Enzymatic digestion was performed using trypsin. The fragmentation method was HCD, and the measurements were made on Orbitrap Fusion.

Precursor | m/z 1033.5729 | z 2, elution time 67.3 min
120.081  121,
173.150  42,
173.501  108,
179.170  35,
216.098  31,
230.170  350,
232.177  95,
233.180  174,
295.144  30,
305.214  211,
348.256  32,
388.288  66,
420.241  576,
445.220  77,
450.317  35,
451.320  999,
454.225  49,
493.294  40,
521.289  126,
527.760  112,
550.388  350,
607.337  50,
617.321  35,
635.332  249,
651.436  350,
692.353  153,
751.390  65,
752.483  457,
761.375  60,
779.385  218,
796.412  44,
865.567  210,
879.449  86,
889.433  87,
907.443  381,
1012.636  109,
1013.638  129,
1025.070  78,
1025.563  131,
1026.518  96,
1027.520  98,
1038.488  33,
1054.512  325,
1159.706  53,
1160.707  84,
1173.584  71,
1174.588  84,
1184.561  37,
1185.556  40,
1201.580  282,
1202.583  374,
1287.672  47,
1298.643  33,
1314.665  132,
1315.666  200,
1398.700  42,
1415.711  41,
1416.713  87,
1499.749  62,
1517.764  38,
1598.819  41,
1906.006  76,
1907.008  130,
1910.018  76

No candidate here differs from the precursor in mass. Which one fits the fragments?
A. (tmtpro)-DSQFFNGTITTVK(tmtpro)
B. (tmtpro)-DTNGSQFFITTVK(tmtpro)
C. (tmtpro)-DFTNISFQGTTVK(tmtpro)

Result: B, (tmtpro)-DTNGSQFFITTVK(tmtpro). b and y ions with a match: 10 for A, 17 for B and 7 for C.

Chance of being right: 0.99
Annotated peaks:
451.320 y1
420.241 b1
752.483 y4
907.443 b6
1202.583 b8 13C
550.388 y2
651.436 y3
1054.512 b7
1201.580 b8
635.332 b3
779.385 b5
305.214 cleaved tag
865.567 y5
1315.666 b9 13C
692.353 b4
1314.665 b9
1025.563 p-NH3²⁺ 13C
1013.638 y6 13C
521.289 b2
120.081 imm. F
1012.636 y6
1027.520 a7 13C
1026.518 a7
889.433 b6-H2O
879.449 a6
1174.588 a8 13C
1025.070 p-NH3²⁺
1173.584 a8
751.390 a5
761.375 b5-H2O
1159.706 y7
607.337 a3
1415.711 b10
1185.556 b8-NH3 13C
493.294 a2
1184.561 b8-NH3
617.321 b3-H2O
216.098 TN internal
295.144 FF internal